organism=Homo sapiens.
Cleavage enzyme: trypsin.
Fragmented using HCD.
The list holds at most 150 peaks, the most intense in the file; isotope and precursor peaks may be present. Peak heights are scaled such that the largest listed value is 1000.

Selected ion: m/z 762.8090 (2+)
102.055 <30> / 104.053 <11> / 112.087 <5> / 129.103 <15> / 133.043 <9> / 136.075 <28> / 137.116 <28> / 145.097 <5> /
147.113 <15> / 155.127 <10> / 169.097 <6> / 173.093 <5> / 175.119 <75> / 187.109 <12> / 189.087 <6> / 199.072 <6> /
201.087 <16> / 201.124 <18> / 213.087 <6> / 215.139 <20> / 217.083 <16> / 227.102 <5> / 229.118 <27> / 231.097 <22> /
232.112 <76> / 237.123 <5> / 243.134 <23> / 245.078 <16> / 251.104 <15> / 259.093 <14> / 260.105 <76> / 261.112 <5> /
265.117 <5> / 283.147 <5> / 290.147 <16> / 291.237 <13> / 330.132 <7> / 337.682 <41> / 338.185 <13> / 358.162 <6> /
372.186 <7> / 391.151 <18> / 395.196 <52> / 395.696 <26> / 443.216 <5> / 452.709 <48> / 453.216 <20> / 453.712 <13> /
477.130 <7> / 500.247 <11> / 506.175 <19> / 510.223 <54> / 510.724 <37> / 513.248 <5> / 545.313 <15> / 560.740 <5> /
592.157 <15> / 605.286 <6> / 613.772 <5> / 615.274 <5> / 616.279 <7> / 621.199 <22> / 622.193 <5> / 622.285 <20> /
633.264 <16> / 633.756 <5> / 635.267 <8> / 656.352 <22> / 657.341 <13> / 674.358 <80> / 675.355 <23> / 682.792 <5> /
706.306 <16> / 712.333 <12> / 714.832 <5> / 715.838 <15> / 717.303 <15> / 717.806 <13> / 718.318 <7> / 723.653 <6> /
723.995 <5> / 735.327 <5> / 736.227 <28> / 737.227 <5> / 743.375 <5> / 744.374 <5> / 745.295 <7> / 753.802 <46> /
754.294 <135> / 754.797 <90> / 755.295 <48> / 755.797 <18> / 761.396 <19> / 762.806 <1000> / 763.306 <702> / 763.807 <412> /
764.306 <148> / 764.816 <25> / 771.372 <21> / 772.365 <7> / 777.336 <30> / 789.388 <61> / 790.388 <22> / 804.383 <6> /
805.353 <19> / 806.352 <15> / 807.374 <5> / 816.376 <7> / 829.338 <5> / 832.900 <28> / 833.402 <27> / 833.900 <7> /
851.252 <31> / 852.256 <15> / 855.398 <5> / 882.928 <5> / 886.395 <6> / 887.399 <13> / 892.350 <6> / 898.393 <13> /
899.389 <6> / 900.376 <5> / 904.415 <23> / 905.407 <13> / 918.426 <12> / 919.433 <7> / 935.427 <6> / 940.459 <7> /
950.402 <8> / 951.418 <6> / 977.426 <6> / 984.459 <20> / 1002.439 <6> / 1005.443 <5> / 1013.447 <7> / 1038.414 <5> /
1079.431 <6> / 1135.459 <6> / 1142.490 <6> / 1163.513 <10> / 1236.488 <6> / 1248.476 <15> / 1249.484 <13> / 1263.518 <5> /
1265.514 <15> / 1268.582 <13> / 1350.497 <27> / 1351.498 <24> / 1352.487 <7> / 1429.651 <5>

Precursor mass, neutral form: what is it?
1523.603 Da, found by subtracting 1.00728 from the m/z and multiplying the difference by 2.

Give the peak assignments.
E immonium	102.055
M immonium	104.053
R-NH3 immonium	112.087
a1	133.043
y1	175.119
internal EV-CO	201.124
internal N[Deamidated]E-CO	217.083
internal EV	229.118
a2	232.112
internal N[Deamidated]E	245.078
b2	260.105
y2	290.147
b3	391.151
y6++	395.196
y6++ M+1	395.696
y7++	452.709
internal MDDD	477.130
internal N[Deamidated]EVR	500.247
b4	506.175
y8++	510.223
y8++ M+1	510.724
y4	545.313
b5	621.199
y10++	633.264
y5-H2O	656.352
y5-NH3	657.341
y5	674.358
y5 M+1	675.355
y11++	682.792
b6	736.227
b6 M+1	737.227
prec-H2O++	753.802
prec-NH3++	754.294
prec-NH3++ M+1	754.797
prec-NH3++ M+2	755.295
prec-NH3++ M+3	755.797
prec++	762.806
prec++ M+1	763.306
prec++ M+2	763.807
prec++ M+3	764.306
y6-H2O	771.372
y6-NH3	772.365
y6	789.388
y6 M+1	790.388
b7	851.252
b7 M+1	852.256
y7-H2O	886.395
y7-NH3	887.399
y7	904.415
y10-NH3	1248.476
y10-NH3 M+1	1249.484
y10	1265.514
b11	1350.497
b11 M+1	1351.498

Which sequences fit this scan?
1. C[Carbamidomethyl]VMDDDN[Deamidated]EVRDR (confidence 0.99)

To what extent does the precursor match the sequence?
Calc. m/z 762.8063, error +3.5 ppm.